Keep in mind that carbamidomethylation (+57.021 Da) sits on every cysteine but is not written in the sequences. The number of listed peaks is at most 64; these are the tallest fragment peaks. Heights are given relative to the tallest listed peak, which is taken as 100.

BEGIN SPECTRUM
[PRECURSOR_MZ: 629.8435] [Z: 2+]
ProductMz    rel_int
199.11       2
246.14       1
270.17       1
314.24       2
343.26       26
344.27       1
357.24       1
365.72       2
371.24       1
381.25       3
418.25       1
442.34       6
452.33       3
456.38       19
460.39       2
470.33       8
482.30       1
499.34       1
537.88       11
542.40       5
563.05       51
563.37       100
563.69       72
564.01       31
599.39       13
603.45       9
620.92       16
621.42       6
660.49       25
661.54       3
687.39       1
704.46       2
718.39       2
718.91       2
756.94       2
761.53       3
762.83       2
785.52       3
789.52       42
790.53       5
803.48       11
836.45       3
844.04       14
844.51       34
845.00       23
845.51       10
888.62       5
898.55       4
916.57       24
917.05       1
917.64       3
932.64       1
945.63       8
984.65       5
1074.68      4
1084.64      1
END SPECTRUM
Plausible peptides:
* LAEGVEGFLPAR, probability 0.99
Mods: none
Elemental formula: C57H91N15O17
Theoretical neutral mass: 1257.6717 Da
Error: +0.6 ppm
Explained intensity: 39%
Cleavages seen: 9 of 11
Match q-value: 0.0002
Source protein: 30S ribosomal protein S1 (BAE27_06585, A0A1E7YN56)
Position in protein: 479-490
Taxon: Acidithiobacillus caldus
Neutral mass: 1257.672 Da
Order not fixed by the main ion series: L1-A2, P10-A11
Fragment ions:
y3+	343.26
y4+	456.38
y5+	603.45
y6+	660.49
y7+	789.52
y8+	888.62
y9+	945.63
y10+	1074.68
y10++	537.88
b3+	314.24
b4+	371.24
b5+	470.33
b6+	599.39
b8+	803.48
b9+	916.57
b11+	1084.64
b5-H2O+	452.33
b8-H2O+	785.52
b9-H2O+	898.55
a5+	442.34
p-H2O++	620.92
y6+ isotope	661.54
y7+ isotope	790.53

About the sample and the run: The sample was obtained from Acidithiobacillus caldus. Sample conditions: material: planktonic cells. The protease here was trypsin. Spectra from LTQ Orbitrap Elite. Fragment m/z values are accurate only to about 0.5.